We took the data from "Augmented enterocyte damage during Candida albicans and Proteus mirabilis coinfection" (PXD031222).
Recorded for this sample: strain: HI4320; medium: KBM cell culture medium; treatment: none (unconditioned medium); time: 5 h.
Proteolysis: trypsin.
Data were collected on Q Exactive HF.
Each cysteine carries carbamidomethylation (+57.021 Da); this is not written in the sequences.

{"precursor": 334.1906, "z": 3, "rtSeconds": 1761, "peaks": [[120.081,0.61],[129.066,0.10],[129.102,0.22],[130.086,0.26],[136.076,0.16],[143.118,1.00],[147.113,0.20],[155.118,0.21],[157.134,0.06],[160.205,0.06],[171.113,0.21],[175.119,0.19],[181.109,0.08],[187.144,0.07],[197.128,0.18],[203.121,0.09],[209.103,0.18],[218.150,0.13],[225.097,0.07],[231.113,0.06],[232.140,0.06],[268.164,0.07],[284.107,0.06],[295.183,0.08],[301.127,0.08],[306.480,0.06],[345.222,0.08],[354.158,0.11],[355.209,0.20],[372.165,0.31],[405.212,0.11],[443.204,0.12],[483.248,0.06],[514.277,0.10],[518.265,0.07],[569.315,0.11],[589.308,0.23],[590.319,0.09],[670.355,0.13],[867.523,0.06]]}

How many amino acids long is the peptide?
Peptide length = 10 residues.

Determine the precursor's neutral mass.
M = (m/z − 1.00728) × 3 = 999.550 Da.

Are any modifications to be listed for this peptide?
No, none.

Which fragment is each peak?
129.066: b2+ | 129.102: y1-H2O+ | 130.086: y1-NH3+ | 136.076: Imm-Y | 147.113: y1+ | 218.150: y2+ | 355.209: y3+ | 372.165: int AYH | 405.212: int GIAY | 443.204: int AYHA | 589.308: y5+

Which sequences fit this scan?
AGLGIAYHAK [0.99]

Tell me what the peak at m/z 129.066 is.
The annotation at m/z 129.066 is b2+, which stands for the first 2 residues (AG), charge 1+.

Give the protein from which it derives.
Phosphoserine phosphatase (serB, B4EWX5, Proteus mirabilis), residues 284 to 293.